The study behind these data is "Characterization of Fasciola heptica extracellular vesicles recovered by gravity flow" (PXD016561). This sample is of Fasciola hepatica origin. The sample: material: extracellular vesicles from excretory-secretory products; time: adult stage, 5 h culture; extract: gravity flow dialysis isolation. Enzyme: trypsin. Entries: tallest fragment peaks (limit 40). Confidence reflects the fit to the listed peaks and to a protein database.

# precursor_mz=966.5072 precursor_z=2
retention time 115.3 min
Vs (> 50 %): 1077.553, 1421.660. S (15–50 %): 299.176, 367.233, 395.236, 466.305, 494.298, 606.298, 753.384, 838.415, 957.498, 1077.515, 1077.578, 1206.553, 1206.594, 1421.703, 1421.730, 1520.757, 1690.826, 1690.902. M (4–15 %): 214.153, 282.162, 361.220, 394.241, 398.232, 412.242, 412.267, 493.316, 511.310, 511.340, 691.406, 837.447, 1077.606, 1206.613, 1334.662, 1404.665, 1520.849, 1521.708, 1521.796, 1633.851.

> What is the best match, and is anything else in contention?
QIGLVSQEPNLFNMSVR
Confidence: confident
Runners-up: none

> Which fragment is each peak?
214.153 a2+, 299.176 b3+, 361.220 y3+, 394.241 b4-H2O+, 395.236 b4-NH3+, 493.316 b5-H2O+, 494.298 b5-NH3+, 606.298 y5+, 753.384 y6+, 837.447 b8-H2O+, 838.415 b8-NH3+, 957.498 precursor-H2O++, 1077.553 y9+, 1206.594 y10+, 1334.662 y11+, 1404.665 y12-NH3+, 1421.703 y12+, 1520.757 y13+, 1633.851 y14+, 1690.826 y15+

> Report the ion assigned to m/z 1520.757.
The peak at m/z 1520.757 is y13+: the last 13 residues (VSQEPNLFNMSVR), charge 1+.

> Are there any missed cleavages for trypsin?
None.

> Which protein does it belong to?
ATP binding cassette subfamily B MDR TAP (D915_007681, A0A4E0R4E4), residues 1085 to 1101.

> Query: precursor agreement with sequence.
The m/z calculates to 966.5040, so the error is +3.3 ppm.